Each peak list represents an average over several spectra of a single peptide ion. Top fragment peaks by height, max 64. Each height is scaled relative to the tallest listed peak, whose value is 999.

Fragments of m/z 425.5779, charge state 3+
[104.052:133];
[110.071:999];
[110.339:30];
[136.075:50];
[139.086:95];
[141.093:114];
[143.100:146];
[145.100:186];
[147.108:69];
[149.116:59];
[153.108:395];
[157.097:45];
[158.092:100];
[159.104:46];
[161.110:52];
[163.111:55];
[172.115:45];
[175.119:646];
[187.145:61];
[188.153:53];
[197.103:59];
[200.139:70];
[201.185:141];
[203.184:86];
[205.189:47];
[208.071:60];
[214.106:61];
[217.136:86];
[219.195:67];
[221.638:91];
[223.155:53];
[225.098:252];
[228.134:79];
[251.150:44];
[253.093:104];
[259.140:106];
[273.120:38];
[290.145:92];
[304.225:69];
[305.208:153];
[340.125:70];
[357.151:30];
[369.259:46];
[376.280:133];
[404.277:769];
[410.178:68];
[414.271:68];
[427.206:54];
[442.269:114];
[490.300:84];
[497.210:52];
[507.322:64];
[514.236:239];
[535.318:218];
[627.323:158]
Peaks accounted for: 175.119 (y1 +R) | 290.145 (y2 +D) | 427.206 (y3 +H) | 214.106 (y3++) | 514.236 (y4 +S) | 627.323 (y5 +L) | 404.277 (b1 +(+304.21)-V) | 535.318 (b2 +M) | 158.092 (y1-NH3) | 273.120 (y2-NH3) | 410.178 (y3-NH3) | 497.210 (y4-NH3) | 376.280 (a1) | 507.322 (a2) | 197.103 (internal SH-CO) | 225.098 (internal SH) | 253.093 (internal HD) | 340.125 (internal SHD) | 104.052 (imm. M) | 110.071 (imm. H) | 305.208 (whole tag)
Potential peptides:
* (+304.21)-VMILSHDR (99%)
Modified residues: an iTRAQ 8-plex tag on the N-terminus; Molecular formula: C48[13C]7H95N16[15N]O15S; Theoretical neutral mass: 1273.7119 Da; Explained intensity: 61%; Source protein: Small ribosomal subunit protein bS1c (RPS1, Q93VC7); Position in protein: 315-322; Order not shown by the fragments: none

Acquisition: The sample was sourced from Arabidopsis thaliana. For these spectra the fragmentation method was HCD.